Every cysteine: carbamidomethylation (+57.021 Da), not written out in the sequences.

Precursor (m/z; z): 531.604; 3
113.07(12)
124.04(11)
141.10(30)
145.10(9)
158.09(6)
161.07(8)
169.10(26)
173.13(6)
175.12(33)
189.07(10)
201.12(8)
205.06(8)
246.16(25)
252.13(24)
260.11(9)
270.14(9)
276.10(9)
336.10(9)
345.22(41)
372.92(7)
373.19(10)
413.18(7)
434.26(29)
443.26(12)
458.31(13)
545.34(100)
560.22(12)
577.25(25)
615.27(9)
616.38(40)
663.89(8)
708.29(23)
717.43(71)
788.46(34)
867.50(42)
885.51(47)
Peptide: GMM(+15.99)QLMPATASLVAR
Estimated confidence: 0.50
Competing matches: GM(+15.99)MQLMPATASLVAR (prob. 0.45)
These differ only in where the modification sits.
Organism: Caulobacter vibrioides | Measured neutral mass: 1591.790 Da
Fragment ions, taking the likeliest candidate:
| m/z | ion |
|---|---|
| 141.10 | internal-PA-CO |
| 158.09 | y1-NH3 |
| 161.07 | a2 |
| 169.10 | internal-PA |
| 173.13 | internal-SL-CO |
| 175.12 | y1 |
| 189.07 | b2 |
| 201.12 | internal-SL |
| 246.16 | y2 |
| 252.13 | internal-PAT-H2O |
| 270.14 | internal-PAT |
| 276.10 | internal-M(+15.99)Q |
| 336.10 | b3 |
| 345.22 | y3 |
| 373.19 | internal-QLM |
| 434.26 | y9-H2O++ |
| 443.26 | y9++ |
| 458.31 | y4 |
| 545.34 | y5 |
| 560.22 | b5-NH3 |
| 577.25 | b5 |
| 616.38 | y6 |
| 708.29 | b6 |
| 717.43 | y7 |
| 788.46 | y8 |
| 867.50 | y9-H2O |
| 885.51 | y9 |

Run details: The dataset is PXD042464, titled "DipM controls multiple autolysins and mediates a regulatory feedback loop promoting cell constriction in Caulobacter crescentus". The sample comes from Caulobacter vibrioides. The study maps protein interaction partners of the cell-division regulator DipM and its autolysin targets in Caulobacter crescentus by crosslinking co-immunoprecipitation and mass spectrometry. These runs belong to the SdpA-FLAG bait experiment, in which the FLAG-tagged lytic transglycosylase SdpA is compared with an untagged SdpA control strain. Sample details: strain: NA1000 derivative; material: cells; extract: anti-FLAG co-immunoprecipitation after formaldehyde crosslinking. The enzyme used for digestion was trypsin. Fragmentation was carried out by HCD, with Q Exactive Plus as the instrument.